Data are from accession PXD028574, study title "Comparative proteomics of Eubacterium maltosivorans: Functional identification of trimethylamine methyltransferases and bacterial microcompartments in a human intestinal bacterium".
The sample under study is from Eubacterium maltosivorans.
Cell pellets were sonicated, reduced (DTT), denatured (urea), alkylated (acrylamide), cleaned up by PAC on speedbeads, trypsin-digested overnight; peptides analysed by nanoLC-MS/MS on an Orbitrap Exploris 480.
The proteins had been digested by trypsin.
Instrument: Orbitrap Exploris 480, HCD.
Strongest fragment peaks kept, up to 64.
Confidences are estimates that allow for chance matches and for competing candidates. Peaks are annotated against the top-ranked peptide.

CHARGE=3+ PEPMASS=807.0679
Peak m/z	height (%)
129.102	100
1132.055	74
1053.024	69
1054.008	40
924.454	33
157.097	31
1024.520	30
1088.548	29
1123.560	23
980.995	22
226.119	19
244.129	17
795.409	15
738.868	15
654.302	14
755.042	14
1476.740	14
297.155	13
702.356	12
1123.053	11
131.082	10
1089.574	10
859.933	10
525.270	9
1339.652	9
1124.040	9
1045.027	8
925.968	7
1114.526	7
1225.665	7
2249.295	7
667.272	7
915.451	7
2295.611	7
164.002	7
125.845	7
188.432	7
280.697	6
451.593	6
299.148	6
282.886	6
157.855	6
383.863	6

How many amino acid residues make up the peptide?
23 residues.

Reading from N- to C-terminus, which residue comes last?
K = lysine.

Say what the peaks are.
525.270 y5; 654.302 y6 +E; 1024.520 y9 +EKI; 1339.652 y12 +DTV; 1476.740 y13 +H; 738.868 y13++; 795.409 y14++ +L; 859.933 y15++ +E; 924.454 y16++ +E; 980.995 y17++ +I; 1053.024 y19++ +GS; 1088.548 y20++ +A; 1132.055 y21++ +S; 755.042 y21+++; 157.097 b2 +GV; 244.129 b3 +S; 915.451 y16-H2O++; 1123.053 y21-H2O++; 1123.560 y21-NH3++; 226.119 b3-H2O; 297.155 b4-H2O; 129.102 a2

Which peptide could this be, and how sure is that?
GVSAGSIEELHDTVEKIEASGYK (confidence 99%)